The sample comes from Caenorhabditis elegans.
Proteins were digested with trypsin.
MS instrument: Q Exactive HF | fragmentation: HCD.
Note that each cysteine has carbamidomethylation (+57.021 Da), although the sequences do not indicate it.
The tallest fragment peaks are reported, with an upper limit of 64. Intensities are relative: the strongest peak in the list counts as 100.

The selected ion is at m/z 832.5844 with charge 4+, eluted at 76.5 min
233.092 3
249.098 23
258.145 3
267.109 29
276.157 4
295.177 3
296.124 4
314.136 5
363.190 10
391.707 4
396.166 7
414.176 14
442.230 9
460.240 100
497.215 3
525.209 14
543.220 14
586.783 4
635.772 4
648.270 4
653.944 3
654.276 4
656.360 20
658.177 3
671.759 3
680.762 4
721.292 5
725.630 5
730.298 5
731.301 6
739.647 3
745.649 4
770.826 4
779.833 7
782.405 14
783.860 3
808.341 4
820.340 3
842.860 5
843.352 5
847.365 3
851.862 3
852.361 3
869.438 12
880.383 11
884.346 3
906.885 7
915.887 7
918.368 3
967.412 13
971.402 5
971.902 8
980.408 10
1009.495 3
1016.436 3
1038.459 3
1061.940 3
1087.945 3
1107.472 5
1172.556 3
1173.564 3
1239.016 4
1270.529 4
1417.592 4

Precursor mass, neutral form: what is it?
3326.308 Da, calculated as (m/z − 1.00728) × 4.

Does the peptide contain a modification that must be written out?
Yes, as follows: phosphorylation on S19 and phosphorylation on S23.

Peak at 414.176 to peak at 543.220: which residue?
The match is glutamate (E): gap 129.044, residue mass 129.043.

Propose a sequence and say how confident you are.
EHFEPEDDHSHVVGSQEYS(+79.97)ASGS(+79.97)PVPSEK 0.98

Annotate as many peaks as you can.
[(276.157, "y2"), (363.190, "y3"), (460.240, "y4"), (656.360, "y6"), (880.383, "y8"), (967.412, "y9"), (1038.459, "y10"), (731.301, "y20(3+)"), (267.109, "b2"), (414.176, "b3"), (543.220, "b4"), (884.346, "b7"), (680.762, "b11(2+)"), (730.298, "b12(2+)"), (779.833, "b13(2+)"), (808.341, "b14(2+)"), (851.862, "b15(2+)"), (915.887, "b16(2+)"), (980.408, "b17(2+)"), (653.944, "b17(3+)"), (1061.940, "b18(2+)"), (258.145, "y2-18"), (442.230, "y4-18"), (782.405, "y8-98"), (391.707, "y8-98(2+)"), (869.438, "y9-98"), (1107.472, "y11-98"), (1270.529, "y12-98"), (635.772, "y12-98(2+)"), (1087.945, "y20-17(2+)"), (249.098, "b2-18"), (396.166, "b3-18"), (525.209, "b4-18"), (671.759, "b11-18(2+)"), (721.292, "b12-18(2+)"), (770.826, "b13-18(2+)"), (842.860, "b15-18(2+)"), (906.885, "b16-18(2+)"), (971.402, "b17-18(2+)"), (971.902, "b17-17(2+)"), (296.124, "int(PSE-18)"), (314.136, "int(PSE)"), (654.276, "b17(3+) iso1"), (852.361, "b15(2+) iso1")]

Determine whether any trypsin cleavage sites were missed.
None were missed.